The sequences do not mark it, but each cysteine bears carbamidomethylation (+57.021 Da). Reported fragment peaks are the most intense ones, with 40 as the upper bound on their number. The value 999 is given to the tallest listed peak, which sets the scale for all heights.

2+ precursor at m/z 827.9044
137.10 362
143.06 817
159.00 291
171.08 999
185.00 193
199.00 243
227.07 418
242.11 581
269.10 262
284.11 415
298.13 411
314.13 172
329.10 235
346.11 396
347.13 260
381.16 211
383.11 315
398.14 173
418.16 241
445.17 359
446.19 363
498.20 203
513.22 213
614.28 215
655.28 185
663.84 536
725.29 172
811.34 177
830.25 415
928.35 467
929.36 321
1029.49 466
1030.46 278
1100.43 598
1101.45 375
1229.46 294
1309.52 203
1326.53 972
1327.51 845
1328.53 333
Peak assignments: 269.10 y2, 398.14 y3, 513.22 y4, 614.28 y5, 928.35 y8, 1029.49 y9, 1100.43 y10, 1229.46 y11, 1326.53 y12, 663.84 y12++, 171.08 b2, 242.11 b3, 329.10 b4, 137.10 y1-H2O, 381.16 y3-NH3, 725.29 y6-NH3, 811.34 y7-H2O, 1309.52 y12-NH3, 143.06 a2, 929.36 y8 M+1, 1030.46 y9 M+1, 1101.45 y10 M+1, 1327.51 y12 M+1
Likeliest peptide: AVASPEATVSQTDENK[Label:13C(6)15N(2)]
P(correct): 0.99
Alternative assignments: none
Theoretical neutral mass: 1653.7937 Da; Precursor mass error: +0.3 ppm; Intensity explained: 65%; Cleavages seen: 11 of 15; Measured neutral mass: 1653.794 Da; Residues the ladder does not order: A1-V2, V9-Q11, N15-K16

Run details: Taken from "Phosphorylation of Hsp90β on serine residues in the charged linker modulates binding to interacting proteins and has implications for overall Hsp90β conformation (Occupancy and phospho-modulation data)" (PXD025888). The sample was taken from Homo sapiens. The mass spectrometer was Orbitrap Fusion. Fragment tolerance: 0.5 m/z.